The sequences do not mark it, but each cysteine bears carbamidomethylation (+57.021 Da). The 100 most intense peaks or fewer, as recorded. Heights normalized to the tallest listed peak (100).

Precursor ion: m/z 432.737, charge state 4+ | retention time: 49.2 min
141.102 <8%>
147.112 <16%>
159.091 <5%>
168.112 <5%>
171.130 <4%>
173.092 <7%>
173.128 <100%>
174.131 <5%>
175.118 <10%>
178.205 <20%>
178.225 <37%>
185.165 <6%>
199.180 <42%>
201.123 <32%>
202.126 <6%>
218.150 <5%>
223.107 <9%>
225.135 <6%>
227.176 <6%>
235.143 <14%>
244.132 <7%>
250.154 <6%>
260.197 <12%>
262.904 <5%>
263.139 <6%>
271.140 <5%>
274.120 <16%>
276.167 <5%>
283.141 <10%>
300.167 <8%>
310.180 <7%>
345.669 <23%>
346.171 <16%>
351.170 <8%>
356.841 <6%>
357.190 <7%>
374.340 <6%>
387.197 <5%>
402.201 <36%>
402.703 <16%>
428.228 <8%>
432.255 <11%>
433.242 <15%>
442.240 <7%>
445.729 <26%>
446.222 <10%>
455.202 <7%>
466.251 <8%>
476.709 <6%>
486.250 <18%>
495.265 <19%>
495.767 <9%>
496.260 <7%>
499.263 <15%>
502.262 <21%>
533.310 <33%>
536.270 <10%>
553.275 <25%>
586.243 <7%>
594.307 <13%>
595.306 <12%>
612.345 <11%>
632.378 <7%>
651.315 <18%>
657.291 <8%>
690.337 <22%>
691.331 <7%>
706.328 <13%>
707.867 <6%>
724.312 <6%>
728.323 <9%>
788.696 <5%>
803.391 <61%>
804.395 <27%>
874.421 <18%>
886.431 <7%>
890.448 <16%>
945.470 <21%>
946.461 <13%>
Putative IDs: {"TVIIGGK(gg)AAPGYHMAK": "99%"}
Modified residues: a diglycine remnant of ubiquitin on K7
Bond coverage: 11 of 15
Protein match: Glycogen phosphorylase, liver form (PYGL, P06737)
Position in protein: 603-618
Protein's organism: Homo sapiens
Marked peaks:
147.11,y1
173.13,a2
174.13,a2+i
201.12,b2
202.13,b2+i
218.15,y2
357.19,int GGK(gg)
402.20,y7(2+)
402.70,y7(2+)+i
428.23,parent-H2O(4+)
442.24,int GK(gg)AA
455.20,int PGYH
486.25,y4
586.24,int PGYHM
594.31,y10(2+)
651.32,y12(2+)
706.33,y6
707.87,y13(2+)
803.39,y7
804.40,y7+i
874.42,y8
945.47,y9

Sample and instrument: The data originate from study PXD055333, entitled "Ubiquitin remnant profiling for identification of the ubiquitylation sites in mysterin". Species of origin: Homo sapiens. Sample details: strain: HEK293T; material: cells; genotype: mysterin wild type overexpression; extract: K-ε-GG ubiquitin remnant peptide enrichment. Digestion of the proteins employed trypsin. The instrument was Orbitrap Fusion Lumos, and the fragmentation method was HCD.